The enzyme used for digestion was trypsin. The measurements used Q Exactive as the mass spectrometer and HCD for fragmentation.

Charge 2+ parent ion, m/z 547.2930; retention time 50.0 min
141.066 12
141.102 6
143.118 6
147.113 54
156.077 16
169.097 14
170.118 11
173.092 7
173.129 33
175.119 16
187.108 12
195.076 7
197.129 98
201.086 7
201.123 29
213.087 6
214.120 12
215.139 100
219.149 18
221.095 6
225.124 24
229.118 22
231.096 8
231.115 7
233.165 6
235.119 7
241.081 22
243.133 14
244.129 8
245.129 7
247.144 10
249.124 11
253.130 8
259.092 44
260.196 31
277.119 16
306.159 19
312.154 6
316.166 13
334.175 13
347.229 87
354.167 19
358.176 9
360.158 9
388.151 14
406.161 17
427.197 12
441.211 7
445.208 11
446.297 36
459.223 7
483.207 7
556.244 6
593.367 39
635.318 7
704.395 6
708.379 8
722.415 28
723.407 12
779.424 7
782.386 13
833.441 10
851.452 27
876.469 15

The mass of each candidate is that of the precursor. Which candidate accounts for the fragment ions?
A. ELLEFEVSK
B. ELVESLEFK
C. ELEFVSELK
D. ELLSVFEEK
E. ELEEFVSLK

The peptide is ELEEFVSLK (E).

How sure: high, 99%
Marked peaks: y1+ 147.113 | int VS-H2O 169.097 | int SL-CO 173.129 | int VS 187.108 | int SL 201.123 | a2+ 215.139 | int FV-CO 219.149 | b2-H2O+ 225.124 | int EE-CO 231.096 | int EE-H2O 241.081 | b2+ 243.133 | int FV 247.144 | int EF-CO 249.124 | int EE 259.092 | y2+ 260.196 | int EF 277.119 | int FVS-H2O 316.166 | int FVS 334.175 | y3+ 347.229 | b3-H2O+ 354.167 | int EEF-H2O 388.151 | int EEF 406.161 | y4+ 446.297 | b4-H2O+ 483.207 | y5+ 593.367 | y6-H2O+ 704.395 | y6+ 722.415 | y7-H2O+ 833.441 | y7+ 851.452